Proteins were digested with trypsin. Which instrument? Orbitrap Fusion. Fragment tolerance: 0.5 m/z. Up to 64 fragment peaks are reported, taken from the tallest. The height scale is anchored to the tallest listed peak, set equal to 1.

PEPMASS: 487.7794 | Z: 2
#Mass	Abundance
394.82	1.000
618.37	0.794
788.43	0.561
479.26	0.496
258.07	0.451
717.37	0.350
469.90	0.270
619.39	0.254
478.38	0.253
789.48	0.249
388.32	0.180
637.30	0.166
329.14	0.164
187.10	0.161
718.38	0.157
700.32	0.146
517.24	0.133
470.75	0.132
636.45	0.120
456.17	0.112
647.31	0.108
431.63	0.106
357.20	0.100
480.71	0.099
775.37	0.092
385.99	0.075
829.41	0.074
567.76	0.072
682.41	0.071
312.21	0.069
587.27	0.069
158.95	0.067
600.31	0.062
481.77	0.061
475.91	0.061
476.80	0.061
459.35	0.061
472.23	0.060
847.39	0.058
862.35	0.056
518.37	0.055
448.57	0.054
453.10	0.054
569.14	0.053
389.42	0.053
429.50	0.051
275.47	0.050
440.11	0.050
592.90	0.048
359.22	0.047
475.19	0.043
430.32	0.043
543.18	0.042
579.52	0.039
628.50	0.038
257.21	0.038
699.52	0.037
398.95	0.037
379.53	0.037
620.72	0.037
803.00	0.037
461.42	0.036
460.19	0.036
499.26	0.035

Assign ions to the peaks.
388.32 (y3 +LKK); 517.24 (y4 +E); 618.37 (y5 +T); 717.37 (y6 +V); 788.43 (y7 +A); 394.82 (y7²⁺); 187.10 (b2 +GE); 258.07 (b3 +A); 357.20 (b4 +V); 587.27 (b6 +TE); 700.32 (b7 +L); 257.21 (y2-H2O); 499.26 (y4-H2O); 600.31 (y5-H2O); 699.52 (y6-H2O); 440.11 (b5-H2O); 569.14 (b6-H2O); 682.41 (b7-H2O); 158.95 (a2); 329.14 (a4); 389.42 (y3 iso1); 518.37 (y4 iso1); 619.39 (y5 iso1); 718.38 (y6 iso1); 789.48 (y7 iso1)

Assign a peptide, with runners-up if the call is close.
GEAVTELKK
Certainty: 0.99

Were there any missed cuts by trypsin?
1, after K8.

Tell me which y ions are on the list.
y3, y4, y5, y6 and y7.

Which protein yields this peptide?
asparagine--tRNA ligase (KP509_03G038800, A0A8T2V370), residues 274 to 282.

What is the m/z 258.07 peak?
What appears at m/z 258.07 is b3, namely the first 3 residues (GEA), charge 1+.